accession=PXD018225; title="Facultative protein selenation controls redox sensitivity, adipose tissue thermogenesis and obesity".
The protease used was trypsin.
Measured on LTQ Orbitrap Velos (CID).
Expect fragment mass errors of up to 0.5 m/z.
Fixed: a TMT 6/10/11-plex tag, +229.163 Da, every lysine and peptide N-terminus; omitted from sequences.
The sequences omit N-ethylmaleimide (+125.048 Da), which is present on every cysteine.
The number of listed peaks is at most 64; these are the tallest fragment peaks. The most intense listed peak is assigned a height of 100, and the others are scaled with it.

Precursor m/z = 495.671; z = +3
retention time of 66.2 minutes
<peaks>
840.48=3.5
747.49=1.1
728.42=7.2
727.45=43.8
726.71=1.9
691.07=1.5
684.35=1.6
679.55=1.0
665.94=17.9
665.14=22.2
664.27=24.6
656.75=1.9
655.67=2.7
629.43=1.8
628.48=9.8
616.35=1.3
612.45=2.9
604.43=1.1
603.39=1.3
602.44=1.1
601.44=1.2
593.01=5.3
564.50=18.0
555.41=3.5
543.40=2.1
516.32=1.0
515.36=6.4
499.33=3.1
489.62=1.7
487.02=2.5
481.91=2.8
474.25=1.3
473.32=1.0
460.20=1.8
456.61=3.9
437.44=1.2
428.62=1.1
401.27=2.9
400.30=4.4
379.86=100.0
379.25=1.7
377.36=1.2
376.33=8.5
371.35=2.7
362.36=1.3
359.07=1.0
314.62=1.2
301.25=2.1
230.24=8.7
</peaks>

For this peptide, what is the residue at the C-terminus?
K, that is, lysine.

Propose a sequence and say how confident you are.
AVVLDLLRK
Match confidence: very strong, 99%

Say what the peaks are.
379.86,y4++
727.45,b5+
628.48,y3-NH3+
376.33,y1+
728.42,b5+ isotope
515.36,y2-NH3+
593.01,y8++
400.30,b2+
555.41,b8++
840.48,b6+
499.33,b3+
612.45,b4+
543.40,y7++
301.25,b1+
629.43,y3-NH3+ isotope
377.36,y1+ isotope
516.32,y2-NH3+ isotope